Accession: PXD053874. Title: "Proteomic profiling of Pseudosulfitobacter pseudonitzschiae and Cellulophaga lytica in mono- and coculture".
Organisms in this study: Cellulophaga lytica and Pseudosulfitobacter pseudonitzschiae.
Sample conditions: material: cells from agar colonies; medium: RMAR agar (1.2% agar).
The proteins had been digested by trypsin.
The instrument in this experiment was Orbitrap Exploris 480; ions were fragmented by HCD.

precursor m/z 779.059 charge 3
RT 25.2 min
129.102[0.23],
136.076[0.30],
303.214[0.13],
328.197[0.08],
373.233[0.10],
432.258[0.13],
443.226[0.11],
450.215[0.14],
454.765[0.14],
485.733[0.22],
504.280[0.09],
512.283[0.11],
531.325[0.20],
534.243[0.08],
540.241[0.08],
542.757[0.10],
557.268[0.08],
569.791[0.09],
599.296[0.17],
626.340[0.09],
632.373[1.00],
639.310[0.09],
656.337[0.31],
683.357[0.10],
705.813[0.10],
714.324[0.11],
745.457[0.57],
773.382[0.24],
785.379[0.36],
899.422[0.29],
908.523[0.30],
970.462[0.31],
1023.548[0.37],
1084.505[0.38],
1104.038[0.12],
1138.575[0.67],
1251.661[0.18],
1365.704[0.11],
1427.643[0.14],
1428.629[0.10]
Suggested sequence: KAQDNVENANLDDYITVERK
Chance of being right: 0.99
Mods: none | Chemical formula: C98H159N29O37 | Theoretical neutral mass: 2334.1452 Da | Matched intensity: 97% | Backbone bonds with an ion: 17 of 19 | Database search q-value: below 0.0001 | Observed mass: 2334.155 Da | Residues whose order the peaks leave open: A2-Q3, R19-K20
Interpreted peaks: y2 +RK = 303.214 | y3 +E = 432.258 | y4 +V = 531.325 | y5 +T = 632.373 | y6 +I = 745.457 | y6++ = 373.233 | y7 +Y = 908.523 | y7++ = 454.765 | y8 +D = 1023.548 | y8++ = 512.283 | y9 +D = 1138.575 | y9++ = 569.791 | y10 +L = 1251.661 | y11 +N = 1365.704 | y11++ = 683.357 | y19++ = 1104.038 | b3 +KAQ = 328.197 | b4 +D = 443.226 | b5 +N = 557.268 | b6 +V = 656.337 | b7 +E = 785.379 | b8 +N = 899.422 | b8++ = 450.215 | b9 +A = 970.462 | b9++ = 485.733 | b10 +N = 1084.505 | b10++ = 542.757 | b11++ +L = 599.296 | b13 +DD = 1427.643 | b13++ = 714.324 | y1-H2O = 129.102 | b5-NH3 = 540.241 | b6-NH3 = 639.310 | b10-NH3++ = 534.243 | b13-NH3++ = 705.813 | p-NH3+++ = 773.382 | immonium Y = 136.076